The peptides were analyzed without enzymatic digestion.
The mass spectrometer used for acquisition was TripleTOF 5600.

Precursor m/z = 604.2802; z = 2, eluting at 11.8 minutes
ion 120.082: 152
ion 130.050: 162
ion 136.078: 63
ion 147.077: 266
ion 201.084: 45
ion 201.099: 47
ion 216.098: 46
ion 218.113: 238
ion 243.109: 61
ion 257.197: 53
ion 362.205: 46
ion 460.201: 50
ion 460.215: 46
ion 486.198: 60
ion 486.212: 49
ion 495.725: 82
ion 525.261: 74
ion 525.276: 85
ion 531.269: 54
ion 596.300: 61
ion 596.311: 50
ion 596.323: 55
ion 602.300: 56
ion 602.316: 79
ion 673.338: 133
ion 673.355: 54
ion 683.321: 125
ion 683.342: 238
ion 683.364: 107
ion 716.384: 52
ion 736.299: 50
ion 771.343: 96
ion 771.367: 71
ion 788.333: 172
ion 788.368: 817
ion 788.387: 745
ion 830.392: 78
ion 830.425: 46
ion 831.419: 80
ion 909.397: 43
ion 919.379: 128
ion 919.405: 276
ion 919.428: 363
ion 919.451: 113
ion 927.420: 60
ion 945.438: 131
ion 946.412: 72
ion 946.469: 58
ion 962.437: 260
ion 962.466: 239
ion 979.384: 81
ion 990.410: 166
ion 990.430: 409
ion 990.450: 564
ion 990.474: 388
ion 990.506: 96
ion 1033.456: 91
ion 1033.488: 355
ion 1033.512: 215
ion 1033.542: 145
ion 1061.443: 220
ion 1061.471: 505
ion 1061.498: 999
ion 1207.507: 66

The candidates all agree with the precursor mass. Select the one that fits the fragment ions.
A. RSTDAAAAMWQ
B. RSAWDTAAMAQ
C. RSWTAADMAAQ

RSWTAADMAAQ, listed as C. Matched b and y fragment ions: 6 for A, 6 for B and 11 for C.

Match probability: 99%
Peak annotations:
mz,ion
788.37,b7
990.45,b9
1061.47,b10
1033.49,a10
919.41,b8
147.08,y1
962.44,a9
218.11,y2
130.05,y1-NH3
673.34,b6
771.34,b7-NH3
1033.46,y10-H2O
495.73,b9²⁺
946.41,y9-H2O
602.30,b5
531.27,b4
460.22,b8²⁺
201.08,y2-NH3